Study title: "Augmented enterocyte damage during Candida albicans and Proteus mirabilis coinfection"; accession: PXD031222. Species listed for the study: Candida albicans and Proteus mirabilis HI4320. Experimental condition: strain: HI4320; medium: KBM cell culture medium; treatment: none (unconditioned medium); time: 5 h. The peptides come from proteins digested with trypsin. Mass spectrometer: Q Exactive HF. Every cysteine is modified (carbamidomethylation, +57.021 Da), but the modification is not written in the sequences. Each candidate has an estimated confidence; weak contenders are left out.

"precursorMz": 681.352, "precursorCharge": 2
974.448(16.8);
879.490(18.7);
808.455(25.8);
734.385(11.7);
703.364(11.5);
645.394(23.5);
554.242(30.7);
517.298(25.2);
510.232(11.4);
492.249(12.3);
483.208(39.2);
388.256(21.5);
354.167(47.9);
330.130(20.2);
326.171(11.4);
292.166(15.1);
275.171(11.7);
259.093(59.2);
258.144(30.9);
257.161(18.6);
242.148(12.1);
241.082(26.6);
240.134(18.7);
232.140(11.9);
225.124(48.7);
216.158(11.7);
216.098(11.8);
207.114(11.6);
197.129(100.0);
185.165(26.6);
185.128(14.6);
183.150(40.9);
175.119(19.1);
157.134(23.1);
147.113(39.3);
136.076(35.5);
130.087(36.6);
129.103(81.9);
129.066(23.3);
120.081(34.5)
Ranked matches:
#1 (pyro)-QIEEAYKELQK | high
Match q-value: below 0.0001
Protein match: Putrescine-binding periplasmic protein (potD, B4EYH9)
Protein positions: 190-200
Species: Proteus mirabilis
Neutral mass: 1360.689 Da
Fragment ions:
m/z 129.103: y1-H2O
m/z 130.087: y1-NH3
m/z 136.076: Imm-Y
m/z 147.113: y1
m/z 197.129: a2
m/z 207.114: b2-H2O
m/z 225.124: b2
m/z 241.082: int EE-H2O
m/z 242.148: int LQ
m/z 257.161: y2-H2O
m/z 258.144: y2-NH3
m/z 259.093: int EE
m/z 275.171: y2
m/z 292.166: int YK
m/z 326.171: a3
m/z 330.130: int EEA
m/z 354.167: b3
m/z 388.256: y3
m/z 483.208: b4
m/z 492.249: int EAYK
m/z 517.298: y4
m/z 554.242: b5
m/z 645.394: y5
m/z 808.455: y6
m/z 879.490: y7
m/z 974.448: b8